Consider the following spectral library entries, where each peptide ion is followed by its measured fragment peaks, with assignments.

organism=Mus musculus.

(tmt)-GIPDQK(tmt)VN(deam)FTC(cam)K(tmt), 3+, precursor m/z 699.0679
mz[110.072]=207
mz[120.081]=144 = immonium F
mz[133.043]=69 = immonium C(cam)
mz[136.076]=121
mz[159.077]=48
mz[159.092]=54
mz[173.150]=78
mz[175.120]=61
mz[175.157]=49
mz[185.093]=63 = PD-CO internal
mz[188.160]=72
mz[195.077]=71
mz[197.129]=54
mz[212.104]=91
mz[213.087]=90 = PD internal
mz[226.119]=57
mz[227.103]=61
mz[230.171]=999 = whole tag
mz[240.099]=93
mz[248.181]=127
mz[259.198]=69 = a(1)
mz[287.193]=466 = b(1)
mz[323.136]=55
mz[372.282]=449 = a(2)
mz[376.277]=302 = y(1)
mz[377.240]=80
mz[400.277]=436 = b(2)
mz[433.298]=52
mz[447.275]=60
mz[473.330]=81
mz[483.314]=67
mz[505.298]=89
mz[515.304]=106
mz[536.308]=133 = y(2)
mz[549.341]=80 = b(6)++
mz[554.352]=62
mz[574.319]=75
mz[601.353]=149 = DQK(tmt) internal
mz[612.357]=309 = b(4)
mz[637.355]=112 = y(3)
mz[656.389]=191 = b(8)++
mz[675.370]=55
mz[682.411]=120
mz[703.364]=141
mz[714.437]=70
mz[733.911]=60 = y(8)-NH3++
mz[742.422]=148 = y(8)++
mz[743.417]=156
mz[784.425]=249 = y(4)
mz[804.412]=60
mz[832.406]=133
mz[848.463]=194 = y(10)++
mz[899.451]=180 = y(5)
mz[912.501]=95 = PDQK(tmt)VN(deam) internal
mz[957.523]=70
mz[960.461]=54
mz[969.032]=102
mz[969.533]=166
mz[998.523]=111 = y(6)
mz[1154.652]=55
mz[1537.788]=53
mz[1538.793]=84
mz[1541.800]=82
mz[1780.931]=66
ID confidence: firm, 99%

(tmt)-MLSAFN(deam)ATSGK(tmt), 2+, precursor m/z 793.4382
mz[110.072]=58
mz[120.081]=115 = immonium F
mz[136.076]=66
mz[158.093]=32
mz[159.076]=21 = SA internal
mz[159.113]=28
mz[173.129]=61 = LS-CO internal
mz[173.150]=65
mz[175.119]=123
mz[175.157]=28
mz[176.160]=30
mz[183.113]=21 = LS-H2O internal
mz[186.153]=71
mz[188.160]=68
mz[201.124]=44 = LS internal
mz[229.167]=26
mz[230.171]=999 = whole tag
mz[248.181]=35
mz[270.109]=23
mz[333.216]=244 = a(1)
mz[361.211]=450 = b(1)
mz[375.236]=160
mz[376.276]=117 = y(1)
mz[385.136]=23
mz[433.298]=135 = y(2)
mz[446.246]=70
mz[446.300]=83 = a(2)
mz[474.295]=177 = b(2)
mz[492.266]=28
mz[520.330]=146 = y(3)
mz[533.334]=40 = a(3)
mz[543.317]=40 = b(3)-H2O
mz[561.328]=250 = b(3)
mz[604.369]=65 = a(4)
mz[614.349]=30 = b(4)-H2O
mz[621.378]=83 = y(4)
mz[632.365]=145 = b(4)
mz[634.326]=38
mz[677.369]=31
mz[692.415]=216 = y(5)
mz[705.363]=92
mz[751.437]=30 = a(5)
mz[779.433]=52 = b(5)
mz[791.454]=21
mz[807.444]=73 = y(6)
mz[818.448]=62
mz[819.451]=82
mz[894.461]=245 = b(6)
mz[931.531]=23
mz[932.536]=33
mz[954.511]=69 = y(7)
mz[965.497]=49 = b(7)
mz[1025.549]=35 = y(8)
mz[1066.546]=23 = b(8)
mz[1112.580]=60 = y(9)
mz[1139.615]=50
mz[1210.623]=28
mz[1225.664]=36 = y(10)
mz[1356.697]=34
mz[1412.726]=30
mz[1427.739]=27
mz[1428.739]=63
mz[1429.739]=79
mz[1430.740]=117
ID confidence: firm, 99%

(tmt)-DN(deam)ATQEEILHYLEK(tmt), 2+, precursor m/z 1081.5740
mz[110.072]=390 = immonium H
mz[120.081]=209
mz[133.044]=63
mz[136.076]=79 = immonium Y
mz[138.056]=316
mz[144.066]=172
mz[156.077]=58
mz[167.082]=64
mz[168.066]=95
mz[173.150]=67
mz[185.093]=53
mz[186.077]=173
mz[186.154]=80
mz[188.160]=83
mz[197.129]=73
mz[204.087]=171
mz[213.088]=61
mz[226.119]=98
mz[230.114]=60 = TQ internal
mz[230.171]=999 = whole tag
mz[240.099]=73 = QE-H2O internal
mz[248.181]=122
mz[251.151]=88 = LH internal
mz[258.109]=61 = QE internal
mz[273.136]=72 = HY-CO internal
mz[273.213]=71
mz[301.131]=76 = HY internal
mz[301.244]=56
mz[329.240]=103
mz[345.198]=234 = b(1)
mz[366.214]=68
mz[376.277]=404 = y(1)
mz[388.240]=103
mz[396.205]=70
mz[414.215]=95 = LHY internal
mz[460.225]=654 = b(2)
mz[503.267]=67 = a(3)
mz[505.319]=227 = y(2)
mz[531.263]=210 = b(3)
mz[588.285]=56
mz[604.315]=77 = a(4)
mz[614.300]=66 = b(4)-H2O
mz[618.404]=238 = y(3)
mz[632.311]=212 = b(4)
mz[649.340]=56
mz[649.371]=54
mz[691.365]=56
mz[692.369]=58
mz[732.377]=94 = a(5)
mz[742.360]=60 = b(5)-H2O
mz[760.370]=203 = b(5)
mz[781.468]=294 = y(4)
mz[804.452]=59
mz[861.417]=99 = a(6)
mz[889.413]=360 = b(6)
mz[918.528]=188 = y(5)
mz[990.461]=179 = a(7)
mz[1000.444]=57 = b(7)-H2O
mz[1018.456]=756 = b(7)
mz[1031.612]=97 = y(6)
mz[1103.547]=79 = a(8)
mz[1131.541]=322 = b(8)
mz[1244.625]=175 = b(9)
mz[1381.689]=63 = b(10)
ID confidence: firm, 99%